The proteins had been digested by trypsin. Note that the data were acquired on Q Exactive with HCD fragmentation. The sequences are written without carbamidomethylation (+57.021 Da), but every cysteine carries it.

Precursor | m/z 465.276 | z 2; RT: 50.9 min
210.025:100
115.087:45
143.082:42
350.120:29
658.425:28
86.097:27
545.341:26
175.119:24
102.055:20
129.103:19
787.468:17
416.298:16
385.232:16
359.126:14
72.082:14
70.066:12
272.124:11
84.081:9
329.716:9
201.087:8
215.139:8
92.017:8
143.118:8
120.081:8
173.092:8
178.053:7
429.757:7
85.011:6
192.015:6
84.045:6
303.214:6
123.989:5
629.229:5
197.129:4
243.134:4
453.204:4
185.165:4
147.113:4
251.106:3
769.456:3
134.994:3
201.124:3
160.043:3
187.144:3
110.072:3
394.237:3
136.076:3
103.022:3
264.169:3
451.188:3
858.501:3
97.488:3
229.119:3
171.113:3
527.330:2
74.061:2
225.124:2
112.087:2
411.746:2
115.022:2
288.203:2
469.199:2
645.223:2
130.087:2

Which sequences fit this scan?
1) AAEIERLK, fairly high, 95%

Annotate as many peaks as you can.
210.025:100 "n/a"
115.087:45 "a2+"
143.082:42 "b2+"
350.120:29 "n/a"
658.425:28 "y5+"
86.097:27 "L/I immonium"
545.341:26 "y4+"
175.119:24 "n/a"
102.055:20 "E immonium"
129.103:19 "y1-H2O+"
787.468:17 "y6+"
416.298:16 "y3+"
385.232:16 "y6-H2O++"
359.126:14 "n/a"
72.082:14 "n/a"
70.066:12 "n/a"
272.124:11 "b3+"
84.081:9 "K-NH3 immonium"
329.716:9 "y5++"
201.087:8 "n/a"
215.139:8 "n/a"
92.017:8 "n/a"
143.118:8 "n/a"
120.081:8 "n/a"
173.092:8 "n/a"
178.053:7 "n/a"
429.757:7 "y7++"
85.011:6 "n/a"
192.015:6 "n/a"
84.045:6 "E-H2O immonium"
303.214:6 "n/a"
123.989:5 "n/a"
629.229:5 "n/a"
197.129:4 "n/a"
243.134:4 "n/a"
453.204:4 "n/a"
185.165:4 "n/a"
147.113:4 "y1+"
251.106:3 "n/a"
769.456:3 "y6-H2O+"
134.994:3 "n/a"
201.124:3 "n/a"
160.043:3 "n/a"
187.144:3 "n/a"
110.072:3 "n/a"
394.237:3 "y6++"
136.076:3 "n/a"
103.022:3 "n/a"
264.169:3 "y4-H2O++"
451.188:3 "n/a"
858.501:3 "y7+"
97.488:3 "n/a"
229.119:3 "n/a"
171.113:3 "n/a"
527.330:2 "y4-H2O+"
74.061:2 "n/a"
225.124:2 "n/a"
112.087:2 "R-NH3 immonium"
411.746:2 "n/a"
115.022:2 "n/a"
288.203:2 "n/a"
469.199:2 "n/a"
645.223:2 "n/a"
130.087:2 "y1-NH3+"

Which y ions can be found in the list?
y1, y3, y4, y5, y6 and y7.